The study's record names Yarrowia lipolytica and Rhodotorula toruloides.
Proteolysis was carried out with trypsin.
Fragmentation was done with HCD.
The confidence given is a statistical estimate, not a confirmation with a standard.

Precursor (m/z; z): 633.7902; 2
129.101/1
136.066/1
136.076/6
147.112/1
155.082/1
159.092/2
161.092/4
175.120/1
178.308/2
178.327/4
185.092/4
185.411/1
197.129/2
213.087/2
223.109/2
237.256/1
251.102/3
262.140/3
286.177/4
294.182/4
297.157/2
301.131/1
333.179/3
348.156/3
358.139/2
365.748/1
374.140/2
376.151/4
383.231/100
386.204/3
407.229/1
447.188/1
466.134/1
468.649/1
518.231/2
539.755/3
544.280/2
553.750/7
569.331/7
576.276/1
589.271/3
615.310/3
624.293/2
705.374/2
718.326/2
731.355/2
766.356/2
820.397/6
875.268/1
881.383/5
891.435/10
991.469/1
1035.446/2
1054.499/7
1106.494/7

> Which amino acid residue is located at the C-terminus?
Alanine, written A.

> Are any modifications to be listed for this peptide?
Modifications to report: none.

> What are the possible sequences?
DPYADRYPGAAA [almost certain, 99%]

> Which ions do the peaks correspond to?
{"y9": 891.435, "b10": 1106.494, "y10": 1054.499, "b10^2": 553.750, "Y immonium": 136.076, "y8": 820.397, "b7": 881.383, "a2": 185.092, "b3": 376.151, "y2": 161.092, "a3": 348.156, "b11^2": 589.271, "y5": 386.204, "b9^2": 518.231, "b2": 213.087, "y7": 705.374, "int. PGAA": 297.157, "b9": 1035.446, "b6": 718.326, "int. PYADRY": 766.356, "b3-H2O": 358.139, "y11^2": 576.276, "b4": 447.188}